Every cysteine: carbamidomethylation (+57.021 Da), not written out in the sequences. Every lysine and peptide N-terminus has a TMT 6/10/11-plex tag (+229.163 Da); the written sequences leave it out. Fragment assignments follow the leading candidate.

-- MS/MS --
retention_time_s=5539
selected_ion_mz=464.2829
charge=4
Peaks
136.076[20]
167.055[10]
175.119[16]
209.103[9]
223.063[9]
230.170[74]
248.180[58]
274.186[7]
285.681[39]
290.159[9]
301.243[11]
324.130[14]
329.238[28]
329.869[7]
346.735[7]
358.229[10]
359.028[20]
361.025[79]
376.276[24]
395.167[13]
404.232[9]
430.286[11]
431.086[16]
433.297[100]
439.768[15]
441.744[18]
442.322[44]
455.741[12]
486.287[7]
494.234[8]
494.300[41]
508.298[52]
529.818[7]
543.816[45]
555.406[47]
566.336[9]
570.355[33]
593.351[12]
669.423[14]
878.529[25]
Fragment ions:
y1 +K: 376.276
y2 +G: 433.297
y3 +H: 570.355
y3^2: 285.681
y4 +V: 669.423
b1 +V: 329.238
b2 +I: 442.322
b3 +L: 555.406
b4^2 +H: 346.735
b6 +GE: 878.529
b6^2: 439.768
b7^2 +H: 508.298
b8^2 +A: 543.816
b9^2 +V: 593.351
a1: 301.243
int. HA: 209.103
int. HGE: 324.130
int. GEHA: 395.167
cleaved tag: 230.170
Best candidate: VILHGEHAVVHGK
How sure: almost certain, 99%
Modifications: only the fixed ones; Monoisotopic mass: 1853.1041 Da; Mass error: -0.9 ppm; Share of listed intensity explained: 61%; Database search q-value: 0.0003; Measured neutral mass: 1853.102 Da

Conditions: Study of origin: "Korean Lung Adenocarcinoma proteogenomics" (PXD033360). Organism of origin: Homo sapiens. The sample: material: lung tissue; clinical group: never-smoker lung adenocarcinoma without EGFR or ALK alteration; extract: tryptic peptides, high-pH reversed-phase fraction, global proteome; fraction: 12. The proteins underwent trypsin digestion. Fragmentation by HCD; spectra measured on Q Exactive.